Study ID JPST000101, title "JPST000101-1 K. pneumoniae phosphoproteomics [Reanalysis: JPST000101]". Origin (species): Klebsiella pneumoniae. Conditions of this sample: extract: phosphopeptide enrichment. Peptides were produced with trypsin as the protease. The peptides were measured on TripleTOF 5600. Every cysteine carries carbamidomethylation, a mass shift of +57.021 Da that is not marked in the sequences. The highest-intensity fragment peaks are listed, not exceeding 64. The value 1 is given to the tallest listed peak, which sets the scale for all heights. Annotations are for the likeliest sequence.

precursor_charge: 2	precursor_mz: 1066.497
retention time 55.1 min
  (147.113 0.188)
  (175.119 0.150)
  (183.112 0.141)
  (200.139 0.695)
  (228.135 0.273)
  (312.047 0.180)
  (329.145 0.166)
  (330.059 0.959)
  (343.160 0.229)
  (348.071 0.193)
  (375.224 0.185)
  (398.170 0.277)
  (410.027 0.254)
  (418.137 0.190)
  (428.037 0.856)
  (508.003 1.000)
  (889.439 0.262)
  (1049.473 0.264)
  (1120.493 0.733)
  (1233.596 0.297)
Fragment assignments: 147.113 (y1) | 375.224 (y3) | 889.439 (y8) | 1049.473 (y9) | 1120.493 (y10) | 1233.596 (y11) | 228.135 (b2) | 343.160 (b3) | 200.139 (a2) | 329.145 (int. AEQ)
Putative peptide: NLDDGGVEVLACGEAEQVEK - 90%
PTMs: only the fixed ones; Intensity explained: 44%; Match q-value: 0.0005; Neutral mass: 2130.979 Da